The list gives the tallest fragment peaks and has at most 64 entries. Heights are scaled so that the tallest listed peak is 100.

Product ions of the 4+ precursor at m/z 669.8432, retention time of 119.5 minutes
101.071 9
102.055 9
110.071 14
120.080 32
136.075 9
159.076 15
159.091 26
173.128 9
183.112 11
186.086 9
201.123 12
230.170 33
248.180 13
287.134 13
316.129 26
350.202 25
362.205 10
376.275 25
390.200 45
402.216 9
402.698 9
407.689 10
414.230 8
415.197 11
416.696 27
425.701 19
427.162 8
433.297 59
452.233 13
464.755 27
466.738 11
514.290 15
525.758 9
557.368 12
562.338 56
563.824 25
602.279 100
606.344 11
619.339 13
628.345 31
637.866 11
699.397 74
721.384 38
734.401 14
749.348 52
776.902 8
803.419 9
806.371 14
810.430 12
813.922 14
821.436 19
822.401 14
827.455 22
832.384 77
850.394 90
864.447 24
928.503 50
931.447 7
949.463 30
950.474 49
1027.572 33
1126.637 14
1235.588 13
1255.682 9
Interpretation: (tmt)-C(cam)PDFTVTGQWEVVTQHEGK(tmt), confident
Modified residues: a TMT 6/10/11-plex tag on the N-terminus, carbamidomethylation on C1 and a TMT 6/10/11-plex tag on K19 | Elemental formula: C113[13C]8H184N28[15N]2O36S | Share of listed intensity explained: 82% | Backbone bonds with an ion: 16 of 18 | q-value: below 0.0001 | Protein match: Dimethylaniline monooxygenase [N-oxide-forming] (FMO1, A0ABI7WAA9) | Protein positions: 116-134 | Species: Felis catus | Precursor neutral mass: 2675.344 Da | Residues whose order the peaks leave open: P2-D3, G8-Q9
Annotated peaks: 376.275 y1+, 433.297 y2+, 562.338 y3+, 699.397 y4+, 350.202 y4++, 827.455 y5+, 414.230 y5++, 928.503 y6+, 464.755 y6++, 1027.572 y7+, 514.290 y7++, 1126.637 y8+, 563.824 y8++, 1255.682 y9+, 628.345 y9++, 721.384 y10++, 813.922 y12++, 864.447 y13++, 390.200 b1+, 602.279 b3+, 749.348 b4+, 850.394 b5+, 949.463 b6+, 1235.588 b9+, 810.430 y5-NH3+, 619.339 y9-H2O++, 776.902 y11-NH3++, 832.384 b5-H2O+, 931.447 b6-H2O+, 362.205 a1+, 822.401 a5+, 159.076 TG internal, 173.128 TV-CO internal, 183.112 TV-H2O internal, 186.086 GQ internal, 201.123 TV internal, 287.134 TGQ internal, 316.129 WE internal, 415.197 WEV internal, 101.071 immonium Q, 102.055 immonium E, 110.071 immonium H, 120.080 immonium F, 159.091 immonium W, 230.170 cleaved tag

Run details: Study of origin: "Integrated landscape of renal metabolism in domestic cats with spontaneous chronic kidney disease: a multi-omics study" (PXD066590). Biological source: Felis catus. Sample conditions: material: kidney cortex. Protease used: trypsin. Data were collected on Orbitrap Fusion Lumos.